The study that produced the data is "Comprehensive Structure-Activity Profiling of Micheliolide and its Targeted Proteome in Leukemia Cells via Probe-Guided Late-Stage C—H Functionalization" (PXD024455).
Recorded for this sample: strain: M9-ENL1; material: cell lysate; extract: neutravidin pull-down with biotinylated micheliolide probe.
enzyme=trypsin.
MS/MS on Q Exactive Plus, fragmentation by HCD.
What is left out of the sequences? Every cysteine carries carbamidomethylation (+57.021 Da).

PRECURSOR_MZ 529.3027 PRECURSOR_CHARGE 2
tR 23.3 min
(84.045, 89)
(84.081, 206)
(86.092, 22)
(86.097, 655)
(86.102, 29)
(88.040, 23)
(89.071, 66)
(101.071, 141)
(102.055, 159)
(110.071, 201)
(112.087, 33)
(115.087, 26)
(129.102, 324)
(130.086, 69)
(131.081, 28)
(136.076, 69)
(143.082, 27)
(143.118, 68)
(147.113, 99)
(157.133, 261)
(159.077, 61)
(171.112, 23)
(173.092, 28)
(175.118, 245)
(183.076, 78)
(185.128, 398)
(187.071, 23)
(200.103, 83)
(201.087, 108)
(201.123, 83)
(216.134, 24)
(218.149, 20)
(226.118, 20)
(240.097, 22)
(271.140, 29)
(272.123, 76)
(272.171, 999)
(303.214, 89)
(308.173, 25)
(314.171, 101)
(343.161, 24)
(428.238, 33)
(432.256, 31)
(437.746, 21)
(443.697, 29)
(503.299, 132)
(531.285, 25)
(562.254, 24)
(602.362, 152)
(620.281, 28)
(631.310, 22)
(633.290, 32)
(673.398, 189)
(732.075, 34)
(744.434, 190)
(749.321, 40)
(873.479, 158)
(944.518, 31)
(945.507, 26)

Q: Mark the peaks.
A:
y1 +R: 175.118
y2 +K: 303.214
y3 +E: 432.256
y5 +VA: 602.362
y6 +A: 673.398
y7 +A: 744.434
y8 +E: 873.479
y9 +A: 944.518
b2 +LA: 185.128
b3 +E: 314.171
y8-H2O++: 428.238
a2: 157.133
internal-AA-CO: 115.087
internal-AA: 143.082
internal-AV-CO: 143.118
internal-AV: 171.112
internal-AE-CO: 173.092
internal-AE-H2O: 183.076
internal-AE: 201.087
internal-AEA: 272.123
internal-AEAA: 343.161
imm E-H2O: 84.045
imm K-NH3: 84.081
imm L/I: 86.097
imm E: 102.055
imm R-NH3: 112.087

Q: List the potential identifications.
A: LAEAAVAEKR
Probability: 0.99

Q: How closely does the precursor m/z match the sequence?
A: The error is -1.8 ppm, given a calculated m/z of 529.3037.

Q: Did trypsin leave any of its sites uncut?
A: 1; cleavage was missed after K9.

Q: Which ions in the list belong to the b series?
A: b2 and b3.